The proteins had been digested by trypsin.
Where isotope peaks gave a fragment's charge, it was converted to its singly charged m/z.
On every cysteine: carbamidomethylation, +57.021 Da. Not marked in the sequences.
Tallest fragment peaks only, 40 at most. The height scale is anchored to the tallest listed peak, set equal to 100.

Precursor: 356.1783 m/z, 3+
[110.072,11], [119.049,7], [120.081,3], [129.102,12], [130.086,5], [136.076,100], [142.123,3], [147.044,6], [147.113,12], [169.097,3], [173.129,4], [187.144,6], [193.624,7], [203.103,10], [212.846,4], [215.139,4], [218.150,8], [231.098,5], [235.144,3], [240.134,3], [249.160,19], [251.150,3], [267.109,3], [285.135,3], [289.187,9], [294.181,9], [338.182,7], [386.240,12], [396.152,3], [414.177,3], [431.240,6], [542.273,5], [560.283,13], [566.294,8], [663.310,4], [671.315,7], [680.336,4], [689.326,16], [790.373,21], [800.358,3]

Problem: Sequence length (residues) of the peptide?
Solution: It contains 8 residues.

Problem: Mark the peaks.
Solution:
147.113: y1 +K
294.181: y2 +F
431.240: y3 +H
560.283: y4 +E
689.326: y5 +E
790.373: y6 +T
129.102: y1-18
130.086: y1-17
542.273: y4-18
671.315: y5-18
249.160: a2
187.144: int(LT-28)
203.103: int(TE-28)
215.139: int(LT)
231.098: int(TE)
267.109: int(EH)
285.135: int(HF)
396.152: int(EEH)
414.177: int(EHF)
110.072: imm H
120.081: imm F
136.076: imm Y

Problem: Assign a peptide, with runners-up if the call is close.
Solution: {"YLTEEHFK": "99%"}

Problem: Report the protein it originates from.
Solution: asparagine--tRNA ligase (LOC104216951, A0A1U7VGB4, Nicotiana sylvestris), residues 460 to 467 (shared; other genes: 5).